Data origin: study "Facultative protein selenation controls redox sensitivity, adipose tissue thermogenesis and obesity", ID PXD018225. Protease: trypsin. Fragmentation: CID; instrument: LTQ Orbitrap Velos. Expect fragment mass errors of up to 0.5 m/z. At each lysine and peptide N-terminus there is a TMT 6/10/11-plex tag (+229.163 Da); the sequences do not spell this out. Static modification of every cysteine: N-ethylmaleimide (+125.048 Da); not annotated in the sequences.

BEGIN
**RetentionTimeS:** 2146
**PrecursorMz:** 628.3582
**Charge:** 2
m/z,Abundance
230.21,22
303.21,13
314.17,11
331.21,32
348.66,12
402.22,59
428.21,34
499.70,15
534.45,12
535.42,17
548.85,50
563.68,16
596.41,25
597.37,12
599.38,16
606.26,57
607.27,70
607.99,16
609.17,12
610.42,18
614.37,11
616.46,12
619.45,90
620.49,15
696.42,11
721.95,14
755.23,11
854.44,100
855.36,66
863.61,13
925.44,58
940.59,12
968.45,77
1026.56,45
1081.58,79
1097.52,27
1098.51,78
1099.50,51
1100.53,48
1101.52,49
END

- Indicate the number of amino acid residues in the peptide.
  It has 8 residues.

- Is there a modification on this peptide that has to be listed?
  No, nothing to report.

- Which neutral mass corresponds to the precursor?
  The value is 1254.702 Da, the product of (m/z − 1.00728) and 2.

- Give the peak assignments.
  a1 303.21
b1 331.21
b2 402.22
y6++ 428.21
a4 599.38
precursor-H2O++ 619.45
y6 854.44
y7 925.44
b6 968.45
b7 1081.58

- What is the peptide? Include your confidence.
  TAPQCLLR
Confidence in the match: very strong

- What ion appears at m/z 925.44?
  m/z 925.44 is y7: the last 7 residues (APQCLLR), charge 1+.

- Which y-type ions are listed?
  y6 and y7.